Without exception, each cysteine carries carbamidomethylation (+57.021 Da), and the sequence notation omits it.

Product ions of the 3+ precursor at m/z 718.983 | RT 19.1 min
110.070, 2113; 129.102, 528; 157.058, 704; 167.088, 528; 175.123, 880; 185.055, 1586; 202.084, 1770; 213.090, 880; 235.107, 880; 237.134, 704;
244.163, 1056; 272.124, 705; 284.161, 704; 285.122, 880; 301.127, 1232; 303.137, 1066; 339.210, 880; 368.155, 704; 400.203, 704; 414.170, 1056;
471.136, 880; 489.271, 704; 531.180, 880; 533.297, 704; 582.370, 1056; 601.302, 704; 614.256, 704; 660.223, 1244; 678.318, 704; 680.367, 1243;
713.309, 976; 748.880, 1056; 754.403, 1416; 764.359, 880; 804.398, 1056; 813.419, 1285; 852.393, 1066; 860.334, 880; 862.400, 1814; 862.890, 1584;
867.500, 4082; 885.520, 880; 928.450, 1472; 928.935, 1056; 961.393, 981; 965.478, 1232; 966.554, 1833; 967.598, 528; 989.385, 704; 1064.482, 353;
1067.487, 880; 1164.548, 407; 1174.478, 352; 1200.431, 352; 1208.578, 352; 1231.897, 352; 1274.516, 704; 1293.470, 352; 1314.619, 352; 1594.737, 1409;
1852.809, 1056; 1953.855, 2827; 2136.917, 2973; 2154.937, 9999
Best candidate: SNTEEDDYHVIGDLRS(+79.97)PK (high)
Formula: C87H136N25O37P
Bond coverage: 8 of 17
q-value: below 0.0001
Labelled peaks: 2154.937 is precursor; 867.500 is y8-H3PO4; 1953.855 is y16; 110.070 is imm. H; 966.554 is y9-H3PO4; 862.400 is y14(2+); 202.084 is b2; 185.055 is b2-NH3; 928.450 is y16-H3PO4(2+); 1594.737 is y13; 965.478 is y8; 852.393 is y7; 244.163 is y2; 414.170 is b4-H2O; 582.370 is y5-H3PO4; 748.880 is y13-H3PO4(2+); 1852.809 is y15; 713.309 is precursor-NH3(3+); 285.122 is b3-H2O; 531.180 is int. DDYH; 601.302 is y10(2+); 129.102 is y1-H2O

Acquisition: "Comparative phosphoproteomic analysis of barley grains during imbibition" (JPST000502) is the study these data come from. Experimental condition: organism: Hordeum vulgare; strain: Golden Promise; material: embryo; extract: phosphopeptide enrichment (HAMMOC, titania). Proteins were digested with trypsin. The peptides were measured on TripleTOF 5600.